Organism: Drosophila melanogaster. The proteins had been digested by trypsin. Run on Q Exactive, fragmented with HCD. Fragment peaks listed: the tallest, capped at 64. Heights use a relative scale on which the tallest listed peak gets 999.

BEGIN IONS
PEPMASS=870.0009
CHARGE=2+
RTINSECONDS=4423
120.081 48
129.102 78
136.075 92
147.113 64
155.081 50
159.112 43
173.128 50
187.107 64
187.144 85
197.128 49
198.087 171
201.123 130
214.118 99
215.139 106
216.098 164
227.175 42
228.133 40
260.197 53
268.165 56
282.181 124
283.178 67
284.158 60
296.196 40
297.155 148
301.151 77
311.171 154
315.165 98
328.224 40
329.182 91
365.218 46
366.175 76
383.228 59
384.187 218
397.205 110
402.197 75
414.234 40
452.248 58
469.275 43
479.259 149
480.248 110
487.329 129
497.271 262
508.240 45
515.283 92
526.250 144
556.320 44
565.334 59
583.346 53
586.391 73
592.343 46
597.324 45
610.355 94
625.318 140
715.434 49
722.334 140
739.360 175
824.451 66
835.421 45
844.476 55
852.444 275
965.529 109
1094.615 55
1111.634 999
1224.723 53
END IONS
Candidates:
1. LSVNTIPGIEEVNIIK [secure, 99%]
Modifications: none
Formula: C78H135N19O25
Matched intensity: 52%
Backbone bonds with an ion: 9 of 15
From protein: Transcription factor BTF3 (bic, Q9U9Q7)
Order taken from the database: L1-S2, V3-N4, P7-I9, V12-I14
Matched peaks: 1111.634: y10, 497.271: b5-H2O, 311.171: NTI-H2O internal, 297.155: VNT-H2O internal, 526.250: PGIEE internal, 625.318: PGIEEV internal, 201.123: b2, 282.181: b3-H2O, 397.205: b4-NH3, 315.165: VNT internal, 610.355: b6-H2O, 515.283: b5, 329.182: NTI internal, 129.102: y1-H2O, 301.151: SVN internal, 402.197: SVNT internal, 586.391: y5, 147.113: y1, 268.165: IPG internal, 1094.615: y10-NH3, 844.476: y7, 1224.723: y11, 260.197: y2, 173.128: a2, 715.434: y6, 556.320: y10++, 414.234: b4